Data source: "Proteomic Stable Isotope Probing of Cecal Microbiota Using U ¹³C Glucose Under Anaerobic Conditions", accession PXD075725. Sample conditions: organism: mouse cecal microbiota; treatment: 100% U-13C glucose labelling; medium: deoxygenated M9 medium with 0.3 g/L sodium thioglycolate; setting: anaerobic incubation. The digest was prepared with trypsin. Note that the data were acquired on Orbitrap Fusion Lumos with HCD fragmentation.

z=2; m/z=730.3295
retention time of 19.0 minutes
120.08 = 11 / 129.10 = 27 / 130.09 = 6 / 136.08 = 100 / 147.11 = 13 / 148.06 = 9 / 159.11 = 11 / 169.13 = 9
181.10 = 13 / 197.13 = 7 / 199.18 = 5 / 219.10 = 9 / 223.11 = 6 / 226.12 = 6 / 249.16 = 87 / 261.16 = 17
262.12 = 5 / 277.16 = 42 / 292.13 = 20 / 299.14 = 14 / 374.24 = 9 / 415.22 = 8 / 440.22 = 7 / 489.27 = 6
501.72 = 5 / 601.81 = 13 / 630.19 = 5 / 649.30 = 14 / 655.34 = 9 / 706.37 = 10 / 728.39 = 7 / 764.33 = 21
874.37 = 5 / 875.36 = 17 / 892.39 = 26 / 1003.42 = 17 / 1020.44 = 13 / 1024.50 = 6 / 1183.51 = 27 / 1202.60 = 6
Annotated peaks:
* 136.08 = Y immonium
* 249.16 = a2+
* 277.16 = b2+
* 1183.51 = y9+
* 129.10 = y1-H2O+
* 892.39 = y7+
* 764.33 = y6+
* 292.13 = int(YQ)
* 1003.42 = y8-NH3+
* 261.16 = y2+
* 875.36 = y7-NH3+
* 649.30 = y5+
* 147.11 = y1+
* 1020.44 = y8+
* 374.24 = y3+
* 440.22 = b3+
* 489.27 = y4+
* 130.09 = y1-NH3+
* 501.72 = y8-H2O++
* 874.37 = y7-H2O+
Proposed sequence: IYYQQDC[Carbamidomethyl]DLNK
Confidence in the match: 99%
Chemical formula: C63H94N16O22S
Intensity explained: 74%
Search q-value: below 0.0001
Order not fixed by the main ion series: I1-Y2